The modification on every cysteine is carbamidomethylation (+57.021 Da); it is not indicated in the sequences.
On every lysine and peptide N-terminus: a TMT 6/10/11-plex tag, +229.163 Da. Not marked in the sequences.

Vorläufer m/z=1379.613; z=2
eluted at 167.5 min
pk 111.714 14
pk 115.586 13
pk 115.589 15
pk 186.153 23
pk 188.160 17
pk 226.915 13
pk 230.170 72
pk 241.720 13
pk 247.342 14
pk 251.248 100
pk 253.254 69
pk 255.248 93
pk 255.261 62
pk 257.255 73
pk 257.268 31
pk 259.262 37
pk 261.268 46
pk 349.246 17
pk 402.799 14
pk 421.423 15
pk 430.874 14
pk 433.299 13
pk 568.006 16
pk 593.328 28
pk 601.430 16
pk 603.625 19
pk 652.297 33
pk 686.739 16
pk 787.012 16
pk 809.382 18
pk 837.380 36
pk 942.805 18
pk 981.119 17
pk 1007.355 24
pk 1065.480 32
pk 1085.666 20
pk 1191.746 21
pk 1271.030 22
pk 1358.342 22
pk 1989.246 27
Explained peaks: cleaved tag at 230.17, a1 at 349.25, y2 at 433.30, y3 at 593.33, b3 at 652.30, a5 at 809.38, b5 at 837.38, b7 at 1065.48
Proposed peptide: FCDGQIDCSDFSDELFCGK (probable, 90%)
Modifications: only the fixed ones
Intensity explained: 21%
Cleavages seen: 5 of 18
From protein: Low-density lipoprotein receptor-related protein 4 (MGAL_10B090227, A0A8B6H8C3)
Observed mass: 2757.211 Da

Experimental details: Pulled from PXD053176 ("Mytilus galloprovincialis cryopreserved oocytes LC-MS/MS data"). The sample was prepared from Mytilus galloprovincialis. Conditions of this sample: material: oocytes; multiplexed conditions: seawater control, DMSO 1.5 M, ethylene glycol 1.5 M, each cryoprotectant with flash freezing or monitored slow freezing; fraction: 4. Peptides were produced with trypsin as the protease. Source instrument: LTQ Orbitrap Elite.